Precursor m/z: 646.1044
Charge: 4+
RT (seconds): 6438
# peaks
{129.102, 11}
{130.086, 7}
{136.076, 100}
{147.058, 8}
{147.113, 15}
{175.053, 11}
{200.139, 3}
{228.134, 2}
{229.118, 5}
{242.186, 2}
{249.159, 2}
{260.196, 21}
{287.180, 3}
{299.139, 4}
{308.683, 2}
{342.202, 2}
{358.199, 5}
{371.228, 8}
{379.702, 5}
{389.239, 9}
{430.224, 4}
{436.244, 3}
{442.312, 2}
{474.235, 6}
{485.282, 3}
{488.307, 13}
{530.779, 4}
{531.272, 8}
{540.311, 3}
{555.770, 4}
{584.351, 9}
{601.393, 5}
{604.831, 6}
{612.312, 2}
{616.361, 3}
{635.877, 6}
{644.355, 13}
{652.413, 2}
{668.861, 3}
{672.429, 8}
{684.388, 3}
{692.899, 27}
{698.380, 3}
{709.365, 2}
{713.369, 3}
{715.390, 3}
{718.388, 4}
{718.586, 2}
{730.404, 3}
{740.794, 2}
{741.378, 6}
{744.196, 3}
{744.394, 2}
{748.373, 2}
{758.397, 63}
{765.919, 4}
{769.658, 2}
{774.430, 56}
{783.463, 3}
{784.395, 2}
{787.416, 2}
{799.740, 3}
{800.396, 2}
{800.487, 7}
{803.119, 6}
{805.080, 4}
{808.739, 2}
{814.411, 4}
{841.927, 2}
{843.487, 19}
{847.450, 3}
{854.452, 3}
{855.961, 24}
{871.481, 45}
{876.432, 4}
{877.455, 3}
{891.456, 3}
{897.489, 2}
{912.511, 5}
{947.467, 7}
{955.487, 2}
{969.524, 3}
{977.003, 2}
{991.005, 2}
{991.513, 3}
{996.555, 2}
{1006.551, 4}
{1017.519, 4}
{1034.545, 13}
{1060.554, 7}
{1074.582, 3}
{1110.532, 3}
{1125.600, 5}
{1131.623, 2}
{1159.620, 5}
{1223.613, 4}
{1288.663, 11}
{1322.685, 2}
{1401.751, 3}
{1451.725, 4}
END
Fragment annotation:
147.113,y1
260.196,y2
389.239,y3
488.307,y4
601.393,y5
672.429,y6
800.487,y7
635.877,y11^2
692.899,y12^2
774.430,y13^2
855.961,y14^2
912.511,y15^2
969.524,y16^2
803.119,y20^3
175.053,b1
430.224,b3
531.272,b4
644.355,b5
758.397,b6
379.702,b6^2
871.481,b7
436.244,b7^2
1034.545,b8
841.927,b13^2
891.456,b14^2
955.487,b15^2
991.005,b16^2
129.102,y1-H2O
130.086,y1-NH3
242.186,y2-H2O
371.228,y3-H2O
783.463,y7-NH3
765.919,y13-NH3^2
847.450,y14-NH3^2
741.378,b6-NH3
854.452,b7-NH3
1017.519,b8-NH3
147.058,a1
616.361,a5
730.404,a6
843.487,a7
1006.551,a8
200.139,IN-CO internal
228.134,IN internal
229.118,VE internal
342.202,IVE internal
485.282,RTIN internal
136.076,immonium Y
991.513,b16^2 isotope
Sequence: (carb)-MVRTINLYYNNRTVQAIVELK (moderate)
Precursor neutral mass: 2580.388 Da

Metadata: The protein sample was treated with trypsin for digestion. Mass spectrometer: Orbitrap Exploris 480. Fragmentation method: HCD.